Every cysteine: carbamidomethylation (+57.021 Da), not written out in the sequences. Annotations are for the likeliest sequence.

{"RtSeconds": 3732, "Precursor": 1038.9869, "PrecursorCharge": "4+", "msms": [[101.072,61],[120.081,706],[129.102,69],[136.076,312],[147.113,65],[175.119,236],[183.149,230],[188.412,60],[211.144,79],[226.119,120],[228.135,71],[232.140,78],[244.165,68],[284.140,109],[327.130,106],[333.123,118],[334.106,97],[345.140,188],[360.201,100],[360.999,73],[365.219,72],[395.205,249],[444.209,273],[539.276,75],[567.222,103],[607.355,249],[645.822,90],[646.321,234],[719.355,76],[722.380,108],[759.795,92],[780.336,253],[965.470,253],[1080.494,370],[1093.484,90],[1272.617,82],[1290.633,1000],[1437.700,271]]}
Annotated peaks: {"175.119": "y1", "232.140": "y2", "395.205": "y3", "607.355": "y5", "722.380": "y6", "965.470": "y8", "1080.494": "y9", "1290.633": "y11", "645.822": "y11²⁺", "1437.700": "y12", "719.355": "y12²⁺", "333.123": "b3", "567.222": "b5", "780.336": "b7", "1093.484": "b10", "1272.617": "y11-H2O", "183.149": "internal-PI-CO", "211.144": "internal-PI", "228.135": "internal-VQ", "284.140": "internal-PW", "101.072": "immonium Q", "120.081": "immonium F", "136.076": "immonium Y"}
Peptide: NAM[+15.9949]AYNVQQGFAATLDDDKPWYSIFPIDNEDLVYGR [probable, 90%]
Chemical formula: C187H270N46O60S
Precursor error: -0.6 ppm
Explained intensity: 75%
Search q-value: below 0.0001
Protein match: Transcription initiation factor TFIID subunit 1 (TAF1, P21675)
Residues: 465-500
Species: Homo sapiens
Order not shown by the fragments: N1-M3, A4-Y5, N6-V7, Q8-G10, F11-I24, P26-I27, N29-E30, L32-V33

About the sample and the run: Monoclonal antibodies were used to immunoprecipitate their target proteins from cell culture extracts, maize or zebrafish tissue lysates. The specific bands, identified by comparison with a negative antibody control on SDS-PAGE and Western blot, were excised and analysed by LC-MS/MS to identify the antigen. Sample details: material: SDS-PAGE gel band of immunoprecipitate; treatment: immunoprecipitation with monoclonal antibody; extract: antibody pull-down, in-gel digest. The peptides result from digestion with trypsin. Fragmentation | HCD.